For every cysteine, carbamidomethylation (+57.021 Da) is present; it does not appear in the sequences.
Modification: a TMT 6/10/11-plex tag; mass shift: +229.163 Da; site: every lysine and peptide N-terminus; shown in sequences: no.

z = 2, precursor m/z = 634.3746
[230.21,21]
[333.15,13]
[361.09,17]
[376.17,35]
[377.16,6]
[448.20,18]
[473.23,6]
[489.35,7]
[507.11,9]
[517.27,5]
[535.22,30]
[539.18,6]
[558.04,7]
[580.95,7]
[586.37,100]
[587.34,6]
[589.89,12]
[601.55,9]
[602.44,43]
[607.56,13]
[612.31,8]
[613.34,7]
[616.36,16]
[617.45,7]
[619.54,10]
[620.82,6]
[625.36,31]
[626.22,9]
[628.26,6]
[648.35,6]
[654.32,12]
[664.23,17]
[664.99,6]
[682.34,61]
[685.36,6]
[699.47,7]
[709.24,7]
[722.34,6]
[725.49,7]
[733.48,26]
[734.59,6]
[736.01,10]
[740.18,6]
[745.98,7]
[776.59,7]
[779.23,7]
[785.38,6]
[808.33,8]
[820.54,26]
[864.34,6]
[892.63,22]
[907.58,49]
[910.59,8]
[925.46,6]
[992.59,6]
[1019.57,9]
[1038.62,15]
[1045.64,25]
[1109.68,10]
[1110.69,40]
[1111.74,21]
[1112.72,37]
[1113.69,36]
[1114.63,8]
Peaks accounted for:
376.17  y1+
489.35  y2+
586.37  y3+
733.48  y4+
820.54  y5+
907.58  y6+
361.09  b1+
448.20  b2+
535.22  b3+
682.34  b4+
779.23  b5+
517.27  b3-H2O+
664.23  b4-H2O+
333.15  a1+
507.11  a3+
654.32  a4+
625.36  precursor-H2O++
377.16  y1+ 13C
587.34  y3+ 13C
734.59  y4+ 13C
Suggested sequence: MSSFPLK
Chance of being right: 99%
Modifications: only the fixed ones
Intensity explained: 48%
Cleavages seen: 6 of 6
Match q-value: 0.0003
From protein: Very large A-kinase anchor protein (CRYBG3, Q68DQ2)
Species: Homo sapiens
Measured neutral mass: 1266.735 Da

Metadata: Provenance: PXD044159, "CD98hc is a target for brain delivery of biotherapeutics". The sample was taken from Homo sapiens. Proteins were cut into peptides with trypsin. Spectra from Orbitrap Fusion, fragmentation method CID. Expect fragment mass errors of up to 0.5 m/z.